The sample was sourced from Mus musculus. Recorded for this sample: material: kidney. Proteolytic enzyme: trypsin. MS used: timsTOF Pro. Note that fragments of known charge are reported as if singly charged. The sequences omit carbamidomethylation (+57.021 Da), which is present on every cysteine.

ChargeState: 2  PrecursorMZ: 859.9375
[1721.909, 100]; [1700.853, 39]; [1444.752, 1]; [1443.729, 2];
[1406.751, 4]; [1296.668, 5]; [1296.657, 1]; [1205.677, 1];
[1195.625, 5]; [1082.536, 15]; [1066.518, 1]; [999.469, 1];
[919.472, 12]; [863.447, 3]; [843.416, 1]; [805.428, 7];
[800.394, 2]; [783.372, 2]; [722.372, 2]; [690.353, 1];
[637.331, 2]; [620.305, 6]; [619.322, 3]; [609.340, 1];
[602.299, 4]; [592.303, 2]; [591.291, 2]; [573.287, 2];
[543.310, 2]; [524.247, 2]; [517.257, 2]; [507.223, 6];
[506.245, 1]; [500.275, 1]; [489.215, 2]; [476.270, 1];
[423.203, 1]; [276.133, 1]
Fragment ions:
y3+ +DK[+86.0368]K	476.27
y4+ +D	591.29
y6+ +TL	805.43
y7+ +N	919.47
y8+ +Y	1082.54
y9+ +L	1195.63
y10+ +T	1296.67
y11+ +F	1443.73
y11++	722.37
b2+ +QF	276.13
b3+ +F	423.20
b4+ +T	524.25
b5+ +L	637.33
b6+ +Y	800.39
y4-H2O+	573.29
b4-H2O+	506.25
b4-NH3+	507.22
b5-H2O+	619.32
b5-NH3+	620.31
b6-NH3+	783.37
a5+	609.34
Likeliest peptide: QFFTLYNTLDDK[+86.0368]K (0.90)
Modifications: hydroxyisobutyrylation on K12
Elemental formula: C80H119N17O25
Error: +2.4 ppm
Explained intensity: 32%
Bond coverage: 8 of 12
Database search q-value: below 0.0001
From protein: Coiled-coil domain-containing protein 93 (Ccdc93, Q7TQK5)
Residues: 515-527